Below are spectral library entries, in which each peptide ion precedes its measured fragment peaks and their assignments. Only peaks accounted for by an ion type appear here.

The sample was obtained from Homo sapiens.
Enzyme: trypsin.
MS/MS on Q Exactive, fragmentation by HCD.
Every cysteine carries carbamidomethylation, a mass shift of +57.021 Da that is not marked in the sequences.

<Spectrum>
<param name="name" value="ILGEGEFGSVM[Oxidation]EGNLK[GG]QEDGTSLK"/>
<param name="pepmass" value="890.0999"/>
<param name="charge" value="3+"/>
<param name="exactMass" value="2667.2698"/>
<mz_values>120.08 129.10 130.09 147.11 159.08 171.11 187.07 199.18 227.18 244.09 260.20 277.09 284.20 300.16 334.14 347.23 373.14 505.30 620.33 749.37 859.42 860.40 872.42 877.43 1119.57 1232.65 1403.71 1404.72 1532.75</mz_values>
<intensity_values>13.2 8.7 6.5 11.7 5.9 8.0 21.5 100.0 38.4 10.2 6.3 5.5 17.9 9.2 5.8 9.1 7.1 22.7 11.6 11.9 4.8 6.0 8.7 14.7 9.2 4.9 5.0 6.4 5.1</intensity_values>
<ion>"imm(F)" "y1-H2O" "y1-NH3" "y1" "internal GT" "internal LG" "internal GE" "a2" "b2" "internal GEG" "y2" "internal M[Oxidation]E" "b3" "internal LGE" "internal GEF" "y3" "internal QED" "y5" "y6" "y7" "y8-H2O" "y8-NH3" "b9-H2O" "y8" "y9" "y10" "y12" "y12 iso1" "y13"</ion>
</Spectrum>
Posterior probability: 99%

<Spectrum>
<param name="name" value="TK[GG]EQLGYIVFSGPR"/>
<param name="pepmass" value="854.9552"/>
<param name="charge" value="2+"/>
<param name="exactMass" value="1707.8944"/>
<mz_values>101.07 102.06 344.19 416.23 473.24 563.30 662.36 775.45 938.51 995.53 1108.62 1236.68 1365.72</mz_values>
<intensity_values>23.3 16.4 31.5 25.1 40.5 41.2 34.4 26.4 20.7 100.0 45.9 30.8 52.8</intensity_values>
<ion>"imm(Q)" "imm(E)" "b2" "y4" "b3" "y5" "y6" "y7" "y8" "y9" "y10" "y11" "y12"</ion>
</Spectrum>
Posterior probability: 99%

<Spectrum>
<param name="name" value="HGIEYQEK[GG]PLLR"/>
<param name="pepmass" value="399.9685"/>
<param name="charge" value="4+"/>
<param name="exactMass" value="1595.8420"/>
<mz_values>102.06 110.07 136.08 175.12 195.09 249.67 288.20 290.16 308.17 437.22 498.34</mz_values>
<intensity_values>14.1 45.0 100.0 34.2 39.4 15.2 27.2 20.8 28.8 44.5 71.6</intensity_values>
<ion>"imm(E)" "imm(H)" "imm(Y)" "y1" "b2" "y4++" "y2" "b3-H2O" "b3" "b4" "y4"</ion>
</Spectrum>
Posterior probability: 99%

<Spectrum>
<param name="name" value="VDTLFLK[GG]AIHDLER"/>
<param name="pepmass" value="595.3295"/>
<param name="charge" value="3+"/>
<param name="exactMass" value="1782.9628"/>
<mz_values>110.07 120.08 175.12 187.11 187.14 197.13 215.10 215.14 233.17 261.16 298.14 316.15 417.25 532.28 548.30 604.84 669.33 678.38 782.42 853.46 1095.59</mz_values>
<intensity_values>31.5 100.0 28.9 25.2 31.5 9.6 34.5 19.9 23.9 12.8 14.3 18.2 16.3 14.9 32.4 18.8 27.7 28.8 18.7 35.7 10.6</intensity_values>
<ion>"imm(H)" "imm(F)" "y1" "a2" "internal TL-CO" "internal TL-H2O" "b2" "internal TL" "internal LF-CO" "internal LF" "b3-H2O" "b3" "y3" "y4" "y8++" "y9++" "y5" "y10++" "y6" "y7" "y8"</ion>
</Spectrum>
Posterior probability: 99%